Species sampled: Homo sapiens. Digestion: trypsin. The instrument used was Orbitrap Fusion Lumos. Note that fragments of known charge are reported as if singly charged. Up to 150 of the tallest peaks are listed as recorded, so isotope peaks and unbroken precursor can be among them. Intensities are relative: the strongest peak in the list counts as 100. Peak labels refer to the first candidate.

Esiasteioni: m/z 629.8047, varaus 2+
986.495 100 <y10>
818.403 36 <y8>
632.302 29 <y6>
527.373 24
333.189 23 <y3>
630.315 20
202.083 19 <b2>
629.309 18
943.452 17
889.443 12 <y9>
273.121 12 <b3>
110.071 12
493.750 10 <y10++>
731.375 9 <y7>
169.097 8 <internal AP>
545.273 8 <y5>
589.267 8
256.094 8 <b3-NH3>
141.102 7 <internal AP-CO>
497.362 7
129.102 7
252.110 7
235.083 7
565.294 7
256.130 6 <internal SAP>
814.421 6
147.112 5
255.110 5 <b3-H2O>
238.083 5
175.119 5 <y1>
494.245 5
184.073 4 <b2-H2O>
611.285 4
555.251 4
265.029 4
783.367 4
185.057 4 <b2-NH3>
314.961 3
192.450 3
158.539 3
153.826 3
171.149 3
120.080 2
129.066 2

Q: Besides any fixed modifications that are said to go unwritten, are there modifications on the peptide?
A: The answer is no.

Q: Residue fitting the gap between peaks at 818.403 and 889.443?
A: The gap equals 71.040 and corresponds to alanine (A), which has a residue mass of 71.037.

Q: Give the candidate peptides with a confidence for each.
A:
- NSAPASVSPDGTR [firm]

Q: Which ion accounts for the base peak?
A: m/z 986.495 corresponds to y10, i.e. the last 10 residues (PASVSPDGTR), charge 1+.

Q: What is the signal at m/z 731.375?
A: The m/z 731.375 peak is y7, meaning the last 7 residues (VSPDGTR), charge 1+.

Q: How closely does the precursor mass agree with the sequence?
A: The error is -0.1 ppm relative to the theoretical m/z of 629.8047.

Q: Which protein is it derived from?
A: Dedicator of cytokinesis protein 4 (DOCK4, Q8N1I0), residues 1613 to 1625.